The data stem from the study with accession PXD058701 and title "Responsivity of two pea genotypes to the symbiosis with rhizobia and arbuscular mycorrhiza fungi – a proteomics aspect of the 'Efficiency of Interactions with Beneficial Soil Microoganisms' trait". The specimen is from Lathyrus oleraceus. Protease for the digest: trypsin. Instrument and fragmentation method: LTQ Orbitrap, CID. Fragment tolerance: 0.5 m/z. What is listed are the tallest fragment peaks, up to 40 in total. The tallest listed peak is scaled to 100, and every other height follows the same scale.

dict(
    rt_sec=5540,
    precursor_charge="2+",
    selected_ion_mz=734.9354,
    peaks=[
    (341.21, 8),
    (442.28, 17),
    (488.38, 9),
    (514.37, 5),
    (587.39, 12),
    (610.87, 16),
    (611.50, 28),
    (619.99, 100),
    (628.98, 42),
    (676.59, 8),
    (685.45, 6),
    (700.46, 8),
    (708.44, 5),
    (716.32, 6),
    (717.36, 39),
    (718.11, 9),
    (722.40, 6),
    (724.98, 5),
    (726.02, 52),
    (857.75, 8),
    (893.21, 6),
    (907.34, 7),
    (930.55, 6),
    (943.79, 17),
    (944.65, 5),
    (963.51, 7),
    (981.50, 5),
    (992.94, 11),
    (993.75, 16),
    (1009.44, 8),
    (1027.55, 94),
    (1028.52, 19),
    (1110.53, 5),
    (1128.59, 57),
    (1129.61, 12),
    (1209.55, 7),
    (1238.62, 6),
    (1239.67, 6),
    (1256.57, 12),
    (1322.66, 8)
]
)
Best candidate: VLQTPTEIVEVIK [99%]
Molecular formula: C67H117N15O21
Calculated mass: 1467.8548 Da
Share of listed intensity explained: 73%
Bond coverage: 11 of 12
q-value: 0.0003
Species: Pisum sativum
Order not shown by the fragments: T6-E7
Matched peaks:
- y4+, 488.38
- y5+, 587.39
- y6+, 700.46
- y8+, 930.55
- y9+, 1027.55
- y9++, 514.37
- y10+, 1128.59
- y11+, 1256.57
- y11++, 628.98
- y12++, 685.45
- b3+, 341.21
- b4+, 442.28
- b9+, 981.50
- b10+, 1110.53
- b11+, 1209.55
- b12+, 1322.66
- y9-H2O+, 1009.44
- y11-H2O+, 1238.62
- y11-H2O++, 619.99
- y12-H2O++, 676.59
- b9-H2O+, 963.51
- p-H2O++, 726.02
- y9+ M+1, 1028.52
- y10+ M+1, 1129.61